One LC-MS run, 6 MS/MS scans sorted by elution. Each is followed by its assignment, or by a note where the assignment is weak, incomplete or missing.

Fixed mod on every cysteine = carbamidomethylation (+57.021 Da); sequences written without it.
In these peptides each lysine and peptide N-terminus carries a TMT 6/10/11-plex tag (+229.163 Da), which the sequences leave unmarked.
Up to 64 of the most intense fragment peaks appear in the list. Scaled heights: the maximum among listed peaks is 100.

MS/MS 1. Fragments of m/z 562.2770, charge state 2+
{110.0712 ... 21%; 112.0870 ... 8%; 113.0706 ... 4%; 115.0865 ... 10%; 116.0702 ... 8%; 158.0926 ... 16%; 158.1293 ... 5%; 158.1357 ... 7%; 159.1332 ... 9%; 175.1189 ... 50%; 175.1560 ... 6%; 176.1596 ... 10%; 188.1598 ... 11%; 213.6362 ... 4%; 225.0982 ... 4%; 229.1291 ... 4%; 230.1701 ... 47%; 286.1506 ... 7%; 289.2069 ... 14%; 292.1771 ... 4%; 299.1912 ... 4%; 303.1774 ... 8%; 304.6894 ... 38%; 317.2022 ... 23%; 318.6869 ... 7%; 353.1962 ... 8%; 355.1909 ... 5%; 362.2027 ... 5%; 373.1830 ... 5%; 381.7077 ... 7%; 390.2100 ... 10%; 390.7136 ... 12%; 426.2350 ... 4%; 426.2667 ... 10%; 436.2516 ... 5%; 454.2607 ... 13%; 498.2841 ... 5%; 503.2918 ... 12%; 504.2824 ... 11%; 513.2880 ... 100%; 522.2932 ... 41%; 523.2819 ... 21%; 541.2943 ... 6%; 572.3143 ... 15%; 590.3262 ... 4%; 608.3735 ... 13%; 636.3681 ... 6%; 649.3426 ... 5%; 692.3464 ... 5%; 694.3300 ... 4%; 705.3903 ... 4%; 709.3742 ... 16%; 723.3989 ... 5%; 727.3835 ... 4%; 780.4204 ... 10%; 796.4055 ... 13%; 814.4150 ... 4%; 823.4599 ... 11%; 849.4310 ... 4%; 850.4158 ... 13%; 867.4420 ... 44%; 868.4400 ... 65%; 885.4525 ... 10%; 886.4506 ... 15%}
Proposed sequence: SHS(ph)LSGAR
Chance of being right: 0.99
Formula: C40[13C]4H76N14[15N]O17P
Theoretical neutral mass: 1122.5386 Da
Error: +0.8 ppm
Explained intensity: 52%
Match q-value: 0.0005
Annotated peaks: 175.1189 = y1, 303.1774 = y3, 390.2100 = y4, 503.2918 = y5, 317.2022 = b1, 454.2607 = b2, 158.0926 = y1-NH3, 229.1291 = y2-NH3, 286.1506 = y3-NH3, 373.1830 = y4-NH3, 572.3143 = y6-H3PO4, 709.3742 = y7-H3PO4, 355.1909 = y7-H3PO4²⁺, 436.2516 = b2-H2O, 523.2819 = b3-H3PO4, 636.3681 = b4-H3PO4, 318.6869 = b4-H3PO4²⁺, 723.3989 = b5-H3PO4, 362.2027 = b5-H3PO4²⁺, 780.4204 = b6-H3PO4, 390.7136 = b6-H3PO4²⁺, 426.2350 = b7-H3PO4²⁺, 289.2069 = a1, 426.2667 = a2, 513.2880 = p-H3PO4²⁺, 110.0712 = imm H, 112.0870 = imm R-NH3, 230.1701 = intact tag

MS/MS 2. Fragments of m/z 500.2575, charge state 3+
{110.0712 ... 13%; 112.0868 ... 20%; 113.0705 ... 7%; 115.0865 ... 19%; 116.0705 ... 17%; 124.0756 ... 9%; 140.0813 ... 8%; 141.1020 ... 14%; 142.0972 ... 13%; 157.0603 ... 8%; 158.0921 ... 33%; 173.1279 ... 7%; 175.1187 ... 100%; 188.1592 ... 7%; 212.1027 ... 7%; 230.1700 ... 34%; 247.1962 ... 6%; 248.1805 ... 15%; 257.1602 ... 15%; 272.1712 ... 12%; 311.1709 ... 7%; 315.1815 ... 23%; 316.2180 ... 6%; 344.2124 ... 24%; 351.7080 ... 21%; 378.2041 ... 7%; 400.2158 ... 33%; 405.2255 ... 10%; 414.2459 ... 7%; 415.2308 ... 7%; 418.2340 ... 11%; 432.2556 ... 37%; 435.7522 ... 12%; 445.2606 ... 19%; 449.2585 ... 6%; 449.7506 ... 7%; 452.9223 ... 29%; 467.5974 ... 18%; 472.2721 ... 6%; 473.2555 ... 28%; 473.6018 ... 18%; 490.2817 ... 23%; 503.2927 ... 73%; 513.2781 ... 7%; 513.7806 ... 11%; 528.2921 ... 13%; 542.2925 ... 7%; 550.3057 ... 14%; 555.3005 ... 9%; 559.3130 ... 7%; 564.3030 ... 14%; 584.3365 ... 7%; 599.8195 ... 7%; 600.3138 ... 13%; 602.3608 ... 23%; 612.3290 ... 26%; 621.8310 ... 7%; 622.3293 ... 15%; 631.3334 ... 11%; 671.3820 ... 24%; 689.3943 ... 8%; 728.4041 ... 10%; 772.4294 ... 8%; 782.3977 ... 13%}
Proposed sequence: NERT(ph)SVAGTVR
Chance of being right: 0.55
Other possibilities: NERTS(ph)VAGTVR 0.45
The peaks do not settle the modification site.
Annotated peaks for the first candidate: 175.1187 = y1, 432.2556 = y4, 503.2927 = y5, 602.3608 = y6, 689.3943 = y7, 344.2124 = b1, 473.2555 = b2, 315.1815 = b3²⁺, 158.0921 = y1-NH3, 257.1602 = y2-NH3, 414.2459 = y4-H2O, 415.2308 = y4-NH3, 671.3820 = y7-H2O, 772.4294 = y8-H3PO4, 612.3290 = b3-NH3, 400.2158 = b5-H3PO4²⁺, 449.7506 = b6-H3PO4²⁺, 513.7806 = b8-H3PO4²⁺, 564.3030 = b9-H3PO4²⁺, 316.2180 = a1, 445.2606 = a2, 467.5974 = p-H3PO4³⁺, 112.0868 = imm R-NH3, 230.1700 = intact tag

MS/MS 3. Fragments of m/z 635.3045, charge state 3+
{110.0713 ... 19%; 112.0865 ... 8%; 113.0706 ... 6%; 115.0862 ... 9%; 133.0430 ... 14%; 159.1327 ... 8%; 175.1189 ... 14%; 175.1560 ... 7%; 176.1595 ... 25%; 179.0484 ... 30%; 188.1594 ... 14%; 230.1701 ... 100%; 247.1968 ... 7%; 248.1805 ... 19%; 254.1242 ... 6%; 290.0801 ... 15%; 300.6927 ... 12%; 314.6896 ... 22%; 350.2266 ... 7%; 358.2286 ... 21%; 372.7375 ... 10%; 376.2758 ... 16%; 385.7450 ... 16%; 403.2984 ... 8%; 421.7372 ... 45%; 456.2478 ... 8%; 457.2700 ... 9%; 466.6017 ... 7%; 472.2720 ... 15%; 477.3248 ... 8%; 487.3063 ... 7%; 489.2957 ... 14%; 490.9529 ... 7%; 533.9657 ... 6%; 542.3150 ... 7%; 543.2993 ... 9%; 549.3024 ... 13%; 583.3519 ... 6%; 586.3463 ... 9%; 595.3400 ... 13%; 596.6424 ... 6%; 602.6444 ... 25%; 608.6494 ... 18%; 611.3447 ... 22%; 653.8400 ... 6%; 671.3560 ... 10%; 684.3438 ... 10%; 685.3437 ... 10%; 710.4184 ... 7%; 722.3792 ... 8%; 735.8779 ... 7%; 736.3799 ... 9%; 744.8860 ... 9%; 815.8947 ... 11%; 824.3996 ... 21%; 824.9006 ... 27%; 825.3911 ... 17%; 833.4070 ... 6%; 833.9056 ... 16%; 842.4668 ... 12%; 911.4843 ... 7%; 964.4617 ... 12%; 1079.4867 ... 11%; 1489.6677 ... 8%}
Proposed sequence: QNRVDS(ph)KETEC
Chance of being right: 0.85
Other possibilities: QNRVDSKET(ph)EC 0.10
The peaks do not settle the modification site.
Formula: C68[13C]8H129N20[15N]2O30PS
Theoretical neutral mass: 1902.8912 Da
Error: +0.2 ppm
Explained intensity: 42%
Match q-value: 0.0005
Annotated peaks for the first candidate: 179.0484 = y1, 358.2286 = b1, 472.2720 = b2, 314.6896 = b3²⁺, 842.4668 = b5, 421.7372 = b5²⁺, 290.0801 = y2-H2O, 964.4617 = y6-H3PO4, 1079.4867 = y7-H3PO4, 611.3447 = b3-NH3, 710.4184 = b4-NH3, 911.4843 = b6-H3PO4, 456.2478 = b6-H3PO4²⁺, 602.6444 = p-H3PO4³⁺, 112.0865 = imm R-NH3, 133.0430 = imm C(cam), 230.1701 = intact tag

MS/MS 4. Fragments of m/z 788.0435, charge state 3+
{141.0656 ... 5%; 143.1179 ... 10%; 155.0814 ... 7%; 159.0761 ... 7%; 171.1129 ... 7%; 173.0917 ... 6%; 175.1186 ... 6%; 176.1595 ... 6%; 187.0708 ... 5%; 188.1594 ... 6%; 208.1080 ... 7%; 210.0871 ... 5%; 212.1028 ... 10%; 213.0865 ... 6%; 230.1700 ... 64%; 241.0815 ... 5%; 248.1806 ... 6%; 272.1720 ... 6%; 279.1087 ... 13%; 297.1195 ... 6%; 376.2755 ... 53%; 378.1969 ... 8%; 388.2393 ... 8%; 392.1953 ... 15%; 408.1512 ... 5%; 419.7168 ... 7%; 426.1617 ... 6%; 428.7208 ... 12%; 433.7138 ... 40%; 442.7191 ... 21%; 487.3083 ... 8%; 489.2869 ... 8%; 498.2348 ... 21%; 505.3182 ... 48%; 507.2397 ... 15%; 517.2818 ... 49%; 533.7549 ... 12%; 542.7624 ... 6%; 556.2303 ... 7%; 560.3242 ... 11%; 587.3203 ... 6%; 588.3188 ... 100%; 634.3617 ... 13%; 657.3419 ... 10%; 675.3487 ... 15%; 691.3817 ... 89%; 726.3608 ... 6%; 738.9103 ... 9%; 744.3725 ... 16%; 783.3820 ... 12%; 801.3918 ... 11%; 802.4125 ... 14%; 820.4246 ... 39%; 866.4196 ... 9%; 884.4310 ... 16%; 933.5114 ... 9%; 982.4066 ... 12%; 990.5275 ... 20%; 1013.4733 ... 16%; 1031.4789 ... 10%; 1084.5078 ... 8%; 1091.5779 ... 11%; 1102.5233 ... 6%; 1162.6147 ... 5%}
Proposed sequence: GTEASS(ph)GTEAATGLEGEEK
Chance of being right: 0.90
Other possibilities: GTEASSGT(ph)EAATGLEGEEK 0.05
The peaks do not settle the modification site.
Formula: C88[13C]8H159N22[15N]2O42P
Theoretical neutral mass: 2361.0990 Da
Error: +4.1 ppm
Explained intensity: 67%
Annotated peaks for the first candidate: 376.2755 = y1, 505.3182 = y2, 634.3617 = y3, 691.3817 = y4, 820.4246 = y5, 933.5114 = y6, 990.5275 = y7, 1091.5779 = y8, 1162.6147 = y9, 388.2393 = b2, 517.2818 = b3, 588.3188 = b4, 675.3487 = b5, 487.3083 = y2-H2O, 802.4125 = y5-H2O, 657.3419 = b5-H2O, 744.3725 = b6-H3PO4, 801.3918 = b7-H3PO4, 982.4066 = b8-H2O, 1031.4789 = b9-H3PO4, 1102.5233 = b10-H3PO4, 489.2869 = a3, 560.3242 = a4, 141.0656 = int(AS-H2O), 143.1179 = int(GL-CO), 155.0814 = int(AT-H2O), 159.0761 = int(AS), 171.1129 = int(GL), 173.0917 = int(AT), 187.0708 = int(EG), 230.1700 = intact tag

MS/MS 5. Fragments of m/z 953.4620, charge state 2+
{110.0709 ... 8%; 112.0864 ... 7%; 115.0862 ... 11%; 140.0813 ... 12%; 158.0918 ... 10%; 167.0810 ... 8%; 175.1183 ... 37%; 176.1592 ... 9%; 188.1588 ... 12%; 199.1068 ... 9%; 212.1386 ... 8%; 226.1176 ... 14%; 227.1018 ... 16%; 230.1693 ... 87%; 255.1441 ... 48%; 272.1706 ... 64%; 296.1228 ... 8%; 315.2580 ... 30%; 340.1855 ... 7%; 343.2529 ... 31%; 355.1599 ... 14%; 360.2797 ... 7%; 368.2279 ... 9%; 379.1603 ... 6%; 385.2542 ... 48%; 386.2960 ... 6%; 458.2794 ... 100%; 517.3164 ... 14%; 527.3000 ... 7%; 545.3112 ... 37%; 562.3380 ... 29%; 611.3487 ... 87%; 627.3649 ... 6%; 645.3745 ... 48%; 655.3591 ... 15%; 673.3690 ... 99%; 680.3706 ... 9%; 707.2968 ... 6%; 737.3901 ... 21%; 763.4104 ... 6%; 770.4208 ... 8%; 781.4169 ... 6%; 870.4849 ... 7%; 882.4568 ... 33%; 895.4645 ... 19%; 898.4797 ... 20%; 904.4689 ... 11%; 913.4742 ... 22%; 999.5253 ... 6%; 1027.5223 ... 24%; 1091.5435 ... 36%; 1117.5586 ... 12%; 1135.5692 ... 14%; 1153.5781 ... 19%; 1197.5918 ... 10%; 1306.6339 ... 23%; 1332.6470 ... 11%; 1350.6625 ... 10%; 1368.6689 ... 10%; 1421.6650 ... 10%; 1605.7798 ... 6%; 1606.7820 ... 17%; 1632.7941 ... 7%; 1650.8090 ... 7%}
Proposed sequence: LDSQPQETS(ph)PELPR
Chance of being right: 0.98
Formula: C75[13C]4H130N20[15N]O31P
Theoretical neutral mass: 1904.9084 Da
Error: +0.6 ppm
Explained intensity: 71%
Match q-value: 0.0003
Annotated peaks: 175.1183 = y1, 272.1706 = y2, 385.2542 = y3, 611.3487 = y5, 343.2529 = b1, 458.2794 = b2, 545.3112 = b3, 673.3690 = b4, 770.4208 = b5, 898.4797 = b6, 1027.5223 = b7, 158.0918 = y1-NH3, 255.1441 = y2-NH3, 368.2279 = y3-NH3, 680.3706 = y6-H3PO4, 781.4169 = y7-H3PO4, 1135.5692 = y10-H3PO4, 1350.6625 = y12-H3PO4, 527.3000 = b3-H2O, 655.3591 = b4-H2O, 1197.5918 = b9-H3PO4, 315.2580 = a1, 517.3164 = a3, 645.3745 = a4, 870.4849 = a6, 999.5253 = a7, 904.4689 = p-H3PO4²⁺, 199.1068 = int(PE-CO), 226.1176 = int(QP), 227.1018 = int(PE), 340.1855 = int(PEL), 355.1599 = int(PQE), 112.0864 = imm R-NH3, 230.1693 = intact tag

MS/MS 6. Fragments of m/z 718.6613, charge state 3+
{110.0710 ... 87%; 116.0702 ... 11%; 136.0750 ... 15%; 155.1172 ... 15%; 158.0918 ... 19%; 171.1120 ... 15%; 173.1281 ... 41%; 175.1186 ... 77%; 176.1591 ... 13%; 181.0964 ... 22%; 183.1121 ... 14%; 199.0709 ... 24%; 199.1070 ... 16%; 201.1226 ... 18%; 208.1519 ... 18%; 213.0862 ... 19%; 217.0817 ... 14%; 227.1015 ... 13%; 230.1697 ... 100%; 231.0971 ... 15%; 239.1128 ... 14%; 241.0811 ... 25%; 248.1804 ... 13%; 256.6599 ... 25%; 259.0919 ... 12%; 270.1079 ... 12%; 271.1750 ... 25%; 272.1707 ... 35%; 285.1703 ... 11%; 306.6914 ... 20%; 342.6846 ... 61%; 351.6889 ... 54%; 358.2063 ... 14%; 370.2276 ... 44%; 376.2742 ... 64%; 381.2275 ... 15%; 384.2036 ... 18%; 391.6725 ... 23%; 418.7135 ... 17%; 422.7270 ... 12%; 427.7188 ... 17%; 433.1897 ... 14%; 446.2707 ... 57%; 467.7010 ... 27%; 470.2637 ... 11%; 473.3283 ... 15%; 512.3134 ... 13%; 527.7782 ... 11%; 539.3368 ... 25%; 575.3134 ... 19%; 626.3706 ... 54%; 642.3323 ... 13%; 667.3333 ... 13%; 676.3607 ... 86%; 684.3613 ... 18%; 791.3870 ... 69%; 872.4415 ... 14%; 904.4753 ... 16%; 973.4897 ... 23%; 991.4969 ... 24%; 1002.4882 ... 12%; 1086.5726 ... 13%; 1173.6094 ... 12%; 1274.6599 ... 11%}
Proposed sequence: RGS(ph)GDTSIS(ph)IDTEASIR
Chance of being right: 0.95
Formula: C78[13C]4H143N24[15N]O38P2
Theoretical neutral mass: 2152.9606 Da
Error: +0.7 ppm
Explained intensity: 43%
Annotated peaks: 175.1186 = y1, 446.2707 = y4, 575.3134 = y5, 676.3607 = y6, 791.3870 = y7, 904.4753 = y8, 391.6725 = b5²⁺, 158.0918 = y1-NH3, 271.1750 = y2-NH3, 358.2063 = y3-NH3, 973.4897 = y9-H3PO4, 1086.5726 = y10-H3PO4, 1173.6094 = y11-H3PO4, 1274.6599 = y12-H3PO4, 512.3134 = b3-H3PO4, 256.6599 = b3-H3PO4²⁺, 285.1703 = b4-H3PO4²⁺, 684.3613 = b5-H3PO4, 342.6846 = b5-H3PO4²⁺, 433.1897 = b6-H2O²⁺, 872.4415 = b7-H3PO4, 230.1697 = intact tag

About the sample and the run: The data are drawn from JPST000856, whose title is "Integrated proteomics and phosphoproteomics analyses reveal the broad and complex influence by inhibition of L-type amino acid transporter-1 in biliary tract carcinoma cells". Derived from Homo sapiens. Conditions of this sample: strain: KKU-213; material: biliary tract cancer cells; extract: IMAC phosphopeptide enrichment. The sample was digested using trypsin. Instrument = Q Exactive.